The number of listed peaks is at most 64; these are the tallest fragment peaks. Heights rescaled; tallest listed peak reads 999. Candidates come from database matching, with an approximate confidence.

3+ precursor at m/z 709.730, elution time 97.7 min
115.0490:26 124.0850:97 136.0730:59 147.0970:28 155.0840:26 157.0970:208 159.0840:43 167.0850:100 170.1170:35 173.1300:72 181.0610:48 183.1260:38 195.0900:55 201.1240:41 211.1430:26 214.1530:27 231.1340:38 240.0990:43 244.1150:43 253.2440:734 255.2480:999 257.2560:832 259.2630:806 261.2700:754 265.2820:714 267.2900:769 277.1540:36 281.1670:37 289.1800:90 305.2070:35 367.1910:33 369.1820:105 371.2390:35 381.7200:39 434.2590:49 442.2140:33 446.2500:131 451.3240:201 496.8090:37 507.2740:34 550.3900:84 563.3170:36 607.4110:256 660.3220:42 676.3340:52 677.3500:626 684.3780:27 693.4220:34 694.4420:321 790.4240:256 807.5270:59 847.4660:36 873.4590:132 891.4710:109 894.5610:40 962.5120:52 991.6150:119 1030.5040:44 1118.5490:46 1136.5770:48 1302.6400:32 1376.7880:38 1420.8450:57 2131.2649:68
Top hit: [+304.2071]-EQDITASSPSLSGVK[+304.2071] - 0.99
Theoretical neutral mass: 2126.1716 Da | Neutral mass: 2126.168 Da
Identified fragments:
451.3240: y1 +K[+304.2071]
550.3900: y2 +V
607.4110: y3 +G
694.4420: y4 +S
807.5270: y5 +L
894.5610: y6 +S
991.6150: y7 +P
847.4660: y14^2
434.2590: b1 +[+304.2071]-E
677.3500: b3 +QD
790.4240: b4 +I
891.4710: b5 +T
962.5120: b6 +A
1136.5770: b8 +SS
660.3220: b3-NH3
873.4590: b5-H2O
1302.6400: b10-H2O

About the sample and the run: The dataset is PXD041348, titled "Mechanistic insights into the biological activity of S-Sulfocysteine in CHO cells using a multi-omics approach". Sample organism: Cricetulus griseus. Recorded for this sample: run type: fraction series; strain: CHO-K1 GS; material: cells; extract: tryptic peptides, high pH reversed-phase fraction; fraction: fraction 2. Peptides were generated by digestion with trypsin. Analysis was carried out on timsTOF Pro.